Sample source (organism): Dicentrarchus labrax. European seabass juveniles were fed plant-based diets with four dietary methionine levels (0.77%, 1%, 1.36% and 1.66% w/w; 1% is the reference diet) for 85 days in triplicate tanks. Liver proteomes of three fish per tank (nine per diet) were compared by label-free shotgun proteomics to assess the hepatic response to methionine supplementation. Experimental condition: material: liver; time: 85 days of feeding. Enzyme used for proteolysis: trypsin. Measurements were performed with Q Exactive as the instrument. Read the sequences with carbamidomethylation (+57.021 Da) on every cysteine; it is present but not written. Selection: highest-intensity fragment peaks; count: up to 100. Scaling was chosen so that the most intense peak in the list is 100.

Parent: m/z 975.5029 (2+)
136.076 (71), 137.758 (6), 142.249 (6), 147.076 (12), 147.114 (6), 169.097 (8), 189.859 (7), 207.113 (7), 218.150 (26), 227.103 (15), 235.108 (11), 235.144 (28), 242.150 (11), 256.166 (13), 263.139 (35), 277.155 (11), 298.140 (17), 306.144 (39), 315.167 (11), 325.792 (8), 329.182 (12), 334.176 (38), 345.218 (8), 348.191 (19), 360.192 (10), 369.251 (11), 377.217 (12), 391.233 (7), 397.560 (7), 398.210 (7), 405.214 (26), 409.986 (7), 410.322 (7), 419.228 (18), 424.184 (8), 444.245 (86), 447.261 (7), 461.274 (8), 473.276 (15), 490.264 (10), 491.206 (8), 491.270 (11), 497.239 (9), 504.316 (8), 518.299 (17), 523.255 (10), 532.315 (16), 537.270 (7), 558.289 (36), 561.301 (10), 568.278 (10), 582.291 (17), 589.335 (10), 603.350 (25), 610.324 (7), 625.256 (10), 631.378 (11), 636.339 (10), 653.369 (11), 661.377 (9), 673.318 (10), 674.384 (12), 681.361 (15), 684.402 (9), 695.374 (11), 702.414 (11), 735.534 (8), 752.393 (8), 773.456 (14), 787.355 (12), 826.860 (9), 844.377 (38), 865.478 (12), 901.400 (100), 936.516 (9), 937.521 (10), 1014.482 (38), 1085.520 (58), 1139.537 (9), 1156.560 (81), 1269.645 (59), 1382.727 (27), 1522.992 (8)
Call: YVAAYLLAALGGNDNPEAK
Reliability: 0.99
Other candidates: nothing close
Theoretical neutral mass: 1948.9894 Da | Precursor mass error: +0.9 ppm | Explained intensity: 71% | Bond coverage: 16 of 18 | Observed mass: 1948.991 Da
Assignments:
* 901.400 = y(9)+
* 444.245 = y(4)+
* 1156.560 = y(12)+
* 136.076 = Y immonium
* 1269.645 = y(13)+
* 1085.520 = y(11)+
* 306.144 = int AAY
* 334.176 = b(3)+
* 844.377 = y(8)+
* 1014.482 = y(10)+
* 558.289 = y(5)+
* 263.139 = b(2)+
* 235.144 = a(2)+
* 1382.727 = y(14)+
* 218.150 = y(2)+
* 405.214 = b(4)+
* 348.191 = int AYL
* 419.228 = int AAYL
* 298.140 = int PEA
* 227.103 = int PE
* 681.361 = b(6)+
* 256.166 = int LAA
* 329.182 = y(3)-H2O+
* 865.478 = b(8)+
* 377.217 = a(4)+
* 787.355 = y(7)+
* 369.251 = int LLAA
* 653.369 = a(6)+
* 235.108 = int AY
* 242.150 = int VAA
* 277.155 = int YL
* 568.278 = b(5)+
* 937.521 = b(9)+ iso1
* 673.318 = y(6)+
* 936.516 = b(9)+
* 1139.537 = y(12)-NH3+
* 461.274 = int AYLL
* 207.113 = int AY-CO
* 147.114 = y(1)+